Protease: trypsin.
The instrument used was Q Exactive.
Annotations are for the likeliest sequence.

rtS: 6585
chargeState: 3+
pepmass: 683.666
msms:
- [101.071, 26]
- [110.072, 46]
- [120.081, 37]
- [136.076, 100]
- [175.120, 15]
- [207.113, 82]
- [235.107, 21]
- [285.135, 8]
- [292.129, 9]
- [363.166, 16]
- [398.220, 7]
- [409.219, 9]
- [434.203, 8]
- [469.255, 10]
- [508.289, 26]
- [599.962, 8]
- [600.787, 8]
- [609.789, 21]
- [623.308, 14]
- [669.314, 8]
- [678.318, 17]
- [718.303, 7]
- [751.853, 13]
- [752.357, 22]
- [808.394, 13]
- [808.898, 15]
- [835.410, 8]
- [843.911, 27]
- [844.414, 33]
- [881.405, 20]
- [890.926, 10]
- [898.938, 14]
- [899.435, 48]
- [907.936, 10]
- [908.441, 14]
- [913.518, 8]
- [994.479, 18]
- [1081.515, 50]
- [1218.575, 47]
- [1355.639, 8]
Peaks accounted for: 175.120 is y1 +R; 409.219 is y3 +AY; 508.289 is y4 +V; 623.308 is y5 +D; 752.357 is y6 +E; 881.405 is y7 +E; 994.479 is y8 +L; 1081.515 is y9 +S; 1218.575 is y10 +H; 609.789 is y10++; 1355.639 is y11 +H; 678.318 is y11++; 751.853 is y12++ +F; 808.394 is y13++ +L; 843.911 is y14++ +A; 907.936 is y15++ +Q; 235.107 is b2 +AY; 363.166 is b3 +Q; 434.203 is b4 +A; 600.787 is y10-H2O++; 669.314 is y11-H2O++; 835.410 is y14-NH3++; 898.938 is y15-H2O++; 899.435 is y15-NH3++; 207.113 is a2; 285.135 is internal FH; 292.129 is internal YQ; 398.220 is internal LFH; 469.255 is internal ALFH; 101.071 is Q immonium; 110.072 is H immonium; 120.081 is F immonium; 136.076 is Y immonium; 808.898 is y13++ isotope; 844.414 is y14++ isotope; 908.441 is y15++ isotope
Top candidate: AYQALFHHSLEEDVAYR, 0.99
Chemical formula: C93H133N25O28
Bond coverage: 14 of 16
Neutral mass: 2047.976 Da